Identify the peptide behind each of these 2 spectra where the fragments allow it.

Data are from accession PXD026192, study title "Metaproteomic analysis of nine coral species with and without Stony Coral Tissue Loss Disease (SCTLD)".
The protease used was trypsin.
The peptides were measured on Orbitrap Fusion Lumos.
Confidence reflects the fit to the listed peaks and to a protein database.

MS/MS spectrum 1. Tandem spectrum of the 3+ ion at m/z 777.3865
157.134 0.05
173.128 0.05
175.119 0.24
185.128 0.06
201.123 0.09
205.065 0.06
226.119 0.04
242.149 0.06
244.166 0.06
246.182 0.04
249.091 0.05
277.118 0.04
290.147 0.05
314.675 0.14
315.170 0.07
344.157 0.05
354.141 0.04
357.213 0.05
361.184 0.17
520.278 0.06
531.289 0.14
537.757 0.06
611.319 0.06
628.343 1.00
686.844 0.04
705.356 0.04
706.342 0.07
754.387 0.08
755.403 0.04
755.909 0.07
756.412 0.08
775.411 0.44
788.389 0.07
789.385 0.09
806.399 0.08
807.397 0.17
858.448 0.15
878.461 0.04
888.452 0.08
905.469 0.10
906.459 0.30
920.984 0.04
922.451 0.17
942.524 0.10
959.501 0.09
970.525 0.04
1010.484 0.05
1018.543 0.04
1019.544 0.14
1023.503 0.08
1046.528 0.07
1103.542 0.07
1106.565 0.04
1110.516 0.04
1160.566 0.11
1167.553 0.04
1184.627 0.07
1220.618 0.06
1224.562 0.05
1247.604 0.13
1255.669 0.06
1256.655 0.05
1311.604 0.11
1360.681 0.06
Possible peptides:
1. KDLYAN[Deamidated]SVLSGGTTMYPGIADR	leaning, 75%
2. KDLYANSVLSGGTTMYPGIADR isolated at M+1	doubtful, 15%
Either deamidation, or the instrument picked a heavier isotope.
Fragment matches (first sequence): y1 +R at 175.119 | y2 +D at 290.147 | y3 +A at 361.184 | y5 +GI at 531.289 | y6 +P at 628.343 | y6^2 at 314.675 | y8 +MY at 922.451 | y9 +T at 1023.503 | b3 +KDL at 357.213 | b4 +Y at 520.278 | b6 +AN[Deamidated] at 706.342 | y3-NH3 at 344.157 | y6-NH3 at 611.319 | b2-H2O at 226.119 | int. GIA at 242.149

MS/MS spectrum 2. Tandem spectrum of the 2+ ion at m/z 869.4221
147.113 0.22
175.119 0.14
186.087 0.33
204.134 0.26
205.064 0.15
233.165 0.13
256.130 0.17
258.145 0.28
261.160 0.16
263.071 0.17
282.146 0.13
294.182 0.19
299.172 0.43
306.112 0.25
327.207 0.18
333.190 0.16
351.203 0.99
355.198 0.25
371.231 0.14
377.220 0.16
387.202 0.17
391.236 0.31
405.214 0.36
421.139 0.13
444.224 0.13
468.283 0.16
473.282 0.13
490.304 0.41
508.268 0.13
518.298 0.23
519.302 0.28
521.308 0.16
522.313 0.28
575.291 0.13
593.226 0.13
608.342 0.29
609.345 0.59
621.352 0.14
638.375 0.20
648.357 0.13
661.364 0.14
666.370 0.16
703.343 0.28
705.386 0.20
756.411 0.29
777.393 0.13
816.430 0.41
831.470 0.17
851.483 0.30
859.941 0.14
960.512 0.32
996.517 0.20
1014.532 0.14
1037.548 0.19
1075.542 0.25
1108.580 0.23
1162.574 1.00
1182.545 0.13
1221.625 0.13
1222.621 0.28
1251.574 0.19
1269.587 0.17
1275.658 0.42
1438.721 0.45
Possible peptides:
1. IPSAVGYQPTLATDM[Oxidation]GT	tentative, 60%
Fragment matches: b5 at 468.283 | b8 +GYQ at 816.430 | b10 +PT at 1014.532 | y3-H2O at 306.112 | y4-H2O at 421.139 | y6-H2O at 593.226 | b4-H2O at 351.203 | b10-H2O at 996.517